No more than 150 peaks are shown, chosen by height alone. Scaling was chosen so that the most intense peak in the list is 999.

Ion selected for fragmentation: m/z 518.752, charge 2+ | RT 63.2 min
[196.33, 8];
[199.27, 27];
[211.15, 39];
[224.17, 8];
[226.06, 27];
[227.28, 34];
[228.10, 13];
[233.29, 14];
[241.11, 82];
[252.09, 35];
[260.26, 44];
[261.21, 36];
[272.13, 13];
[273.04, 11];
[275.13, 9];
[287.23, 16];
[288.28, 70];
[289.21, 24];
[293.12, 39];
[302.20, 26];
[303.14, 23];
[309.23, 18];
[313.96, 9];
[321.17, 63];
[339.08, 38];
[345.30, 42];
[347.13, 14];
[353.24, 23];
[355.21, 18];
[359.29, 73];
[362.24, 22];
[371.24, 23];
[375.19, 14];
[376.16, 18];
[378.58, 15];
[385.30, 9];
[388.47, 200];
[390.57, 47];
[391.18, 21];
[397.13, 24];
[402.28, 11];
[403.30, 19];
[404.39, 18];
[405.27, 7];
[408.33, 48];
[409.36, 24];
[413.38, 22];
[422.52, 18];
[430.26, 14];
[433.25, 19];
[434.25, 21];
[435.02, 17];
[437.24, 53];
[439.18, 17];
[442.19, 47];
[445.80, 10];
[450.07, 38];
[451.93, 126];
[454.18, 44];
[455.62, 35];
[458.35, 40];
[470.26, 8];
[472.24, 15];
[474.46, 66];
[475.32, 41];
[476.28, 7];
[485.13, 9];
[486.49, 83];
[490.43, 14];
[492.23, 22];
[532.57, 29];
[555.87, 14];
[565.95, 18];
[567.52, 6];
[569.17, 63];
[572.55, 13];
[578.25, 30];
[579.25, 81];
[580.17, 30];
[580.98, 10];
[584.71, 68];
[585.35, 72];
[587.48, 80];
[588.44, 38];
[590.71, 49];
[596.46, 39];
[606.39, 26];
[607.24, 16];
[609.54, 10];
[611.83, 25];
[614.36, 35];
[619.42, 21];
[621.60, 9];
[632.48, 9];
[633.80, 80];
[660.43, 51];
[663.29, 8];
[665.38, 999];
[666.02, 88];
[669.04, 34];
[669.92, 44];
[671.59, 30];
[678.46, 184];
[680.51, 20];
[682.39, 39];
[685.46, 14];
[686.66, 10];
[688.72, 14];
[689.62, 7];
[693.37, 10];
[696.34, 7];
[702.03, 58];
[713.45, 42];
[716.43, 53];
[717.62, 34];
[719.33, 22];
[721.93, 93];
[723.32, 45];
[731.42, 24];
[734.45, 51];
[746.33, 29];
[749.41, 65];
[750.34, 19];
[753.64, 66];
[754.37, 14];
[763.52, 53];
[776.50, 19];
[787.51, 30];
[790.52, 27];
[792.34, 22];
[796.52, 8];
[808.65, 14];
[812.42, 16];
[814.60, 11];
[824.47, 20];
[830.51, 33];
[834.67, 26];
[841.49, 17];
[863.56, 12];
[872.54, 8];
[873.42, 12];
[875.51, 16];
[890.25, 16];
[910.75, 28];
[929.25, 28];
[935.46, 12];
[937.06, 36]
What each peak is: 288.28: y2 +LR, 359.29: y3 +A, 458.35: y4 +V, 587.48: y5 +E, 716.43: y6 +E, 321.17: b2 +(fo)-YE, 579.25: b4 +EE, 678.46: b5 +V, 749.41: b6 +A, 731.42: b6-H2O, 580.17: b4 isotope, 588.44: y5 isotope, 750.34: b6 isotope
Matches:
* (fo)-YEEEVALR, probability 40%

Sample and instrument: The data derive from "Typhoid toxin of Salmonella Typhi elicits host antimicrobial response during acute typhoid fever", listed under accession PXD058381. Sample species: Homo sapiens. Conditions of this sample: material: blood plasma, immunodepleted of 14 abundant proteins. Digestion enzyme: trypsin. Measured on LTQ Orbitrap Elite (CID). The fragment scans are low resolution (about ±0.5 m/z).